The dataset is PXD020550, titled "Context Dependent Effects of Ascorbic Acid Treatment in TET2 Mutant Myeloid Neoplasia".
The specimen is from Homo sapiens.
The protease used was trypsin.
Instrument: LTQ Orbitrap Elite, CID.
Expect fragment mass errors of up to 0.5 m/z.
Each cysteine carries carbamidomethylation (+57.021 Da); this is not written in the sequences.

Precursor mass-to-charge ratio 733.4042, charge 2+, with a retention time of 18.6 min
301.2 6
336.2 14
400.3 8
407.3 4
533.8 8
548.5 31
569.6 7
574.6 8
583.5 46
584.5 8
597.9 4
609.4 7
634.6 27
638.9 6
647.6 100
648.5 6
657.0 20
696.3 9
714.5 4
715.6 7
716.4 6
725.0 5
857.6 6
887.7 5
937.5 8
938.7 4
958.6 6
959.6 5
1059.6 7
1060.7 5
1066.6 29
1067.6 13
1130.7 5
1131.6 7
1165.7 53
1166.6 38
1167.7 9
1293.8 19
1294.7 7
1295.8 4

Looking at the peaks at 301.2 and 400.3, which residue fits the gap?
Delta = 99.1; match: valine (V) (residue mass 99.1).

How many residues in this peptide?
14 residues long.

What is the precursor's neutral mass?
Evaluating 2 × (m/z − 1.00728) gives 1464.794 Da.

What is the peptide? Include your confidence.
1. VVHASDKTVEVKPG	firm

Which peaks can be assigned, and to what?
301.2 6 y3
336.2 14 b3
400.3 8 y4
407.3 4 b4
533.8 8 b10^2
548.5 31 unassigned
569.6 7 unassigned
574.6 8 unassigned
583.5 46 b11^2
584.5 8 unassigned
597.9 4 unassigned
609.4 7 b6
634.6 27 y12^2
638.9 6 unassigned
647.6 100 b12^2
648.5 6 unassigned
657.0 20 unassigned
696.3 9 b13^2
714.5 4 unassigned
715.6 7 unassigned
716.4 6 unassigned
725.0 5 unassigned
857.6 6 y8
887.7 5 unassigned
937.5 8 b9
938.7 4 b9 isotope
958.6 6 unassigned
959.6 5 unassigned
1059.6 7 y10
1060.7 5 y10 isotope
1066.6 29 b10
1067.6 13 b10 isotope
1130.7 5 y11
1131.6 7 unassigned
1165.7 53 b11
1166.6 38 b11 isotope
1167.7 9 unassigned
1293.8 19 b12
1294.7 7 b12 isotope
1295.8 4 unassigned